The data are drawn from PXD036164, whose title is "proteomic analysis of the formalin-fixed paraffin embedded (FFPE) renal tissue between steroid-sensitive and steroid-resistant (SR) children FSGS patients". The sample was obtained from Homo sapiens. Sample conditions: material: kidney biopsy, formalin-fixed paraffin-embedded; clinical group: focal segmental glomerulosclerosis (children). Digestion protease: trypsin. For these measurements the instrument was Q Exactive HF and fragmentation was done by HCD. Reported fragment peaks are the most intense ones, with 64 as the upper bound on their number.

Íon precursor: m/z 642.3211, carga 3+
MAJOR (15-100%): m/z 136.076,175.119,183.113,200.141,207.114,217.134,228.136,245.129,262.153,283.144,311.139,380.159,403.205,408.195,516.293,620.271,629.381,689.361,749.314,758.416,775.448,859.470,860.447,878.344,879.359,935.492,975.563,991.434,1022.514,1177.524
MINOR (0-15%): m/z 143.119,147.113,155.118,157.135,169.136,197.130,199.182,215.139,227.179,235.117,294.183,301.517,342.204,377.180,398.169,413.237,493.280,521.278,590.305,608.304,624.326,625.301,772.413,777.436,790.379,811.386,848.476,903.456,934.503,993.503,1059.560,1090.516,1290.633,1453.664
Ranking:
1) NIPFYISVLEENEDSR (secure, 99%)
Chemical formula: C85H129N21O30; Matched intensity: 45%; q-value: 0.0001; From protein: Glycine N-acyltransferase-like protein 1 (GLYATL1, Q969I3); Location: 259-274; Organism: Homo sapiens
Ion assignments:
imm(Y)	136.076
y1	175.119
a2	200.141
b2	228.136
y2-NH3	245.129
y2	262.153
internal VLE	342.204
y3	377.180
internal PFY	408.195
internal IPFY	521.278
y5	620.271
y6	749.314
y7	878.344
b8	934.503
y8	991.434
y9	1090.516
y10	1177.524
y11	1290.633
y12	1453.664